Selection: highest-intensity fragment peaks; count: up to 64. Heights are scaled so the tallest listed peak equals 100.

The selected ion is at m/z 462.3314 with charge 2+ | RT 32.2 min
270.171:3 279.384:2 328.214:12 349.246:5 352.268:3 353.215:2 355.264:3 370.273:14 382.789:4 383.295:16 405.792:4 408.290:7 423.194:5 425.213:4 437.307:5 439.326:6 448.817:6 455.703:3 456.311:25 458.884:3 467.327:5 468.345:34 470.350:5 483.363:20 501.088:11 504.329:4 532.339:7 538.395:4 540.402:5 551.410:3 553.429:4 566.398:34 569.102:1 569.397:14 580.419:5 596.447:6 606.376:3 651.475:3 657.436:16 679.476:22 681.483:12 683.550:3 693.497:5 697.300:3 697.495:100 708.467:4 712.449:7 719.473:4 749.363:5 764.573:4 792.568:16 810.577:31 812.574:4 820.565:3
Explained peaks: 328.21 [y3], 349.25 [y6²⁺], 355.26 [b3], 370.27 [internal-KLK], 405.79 [y7²⁺], 456.31 [y4], 467.33 [internal-KLKP], 468.35 [b4], 483.36 [internal-LKLK], 569.40 [y5], 596.45 [b5], 693.50 [b6], 697.50 [y6], 764.57 [a7], 792.57 [b7], 810.58 [y7]
Assignment: ILKLKPVL (prob. 0.99)
PTMs: none
Chemical formula: C46H86N10O9
Error: -10.5 ppm
Share of listed intensity explained: 55%
Source protein: Probable helicase senataxin (SETX, Q7Z333)
Position in protein: 2462-2469
Measured neutral mass: 922.648 Da
Order not fixed by the main ion series: none

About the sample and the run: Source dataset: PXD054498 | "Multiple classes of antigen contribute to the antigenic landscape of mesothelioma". Material from Homo sapiens was analysed. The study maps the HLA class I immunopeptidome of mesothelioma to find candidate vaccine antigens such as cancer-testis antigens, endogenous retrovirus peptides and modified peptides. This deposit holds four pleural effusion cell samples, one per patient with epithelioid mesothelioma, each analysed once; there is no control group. Sample conditions: material: pleural effusion cells; clinical group: epithelioid malignant pleural mesothelioma; extract: HLA class I peptides (W6/32 immunoprecipitation). Keep in mind that nobody digested this sample with a protease before measuring it. Instrument of acquisition: Bruker Daltonics timsTOF series.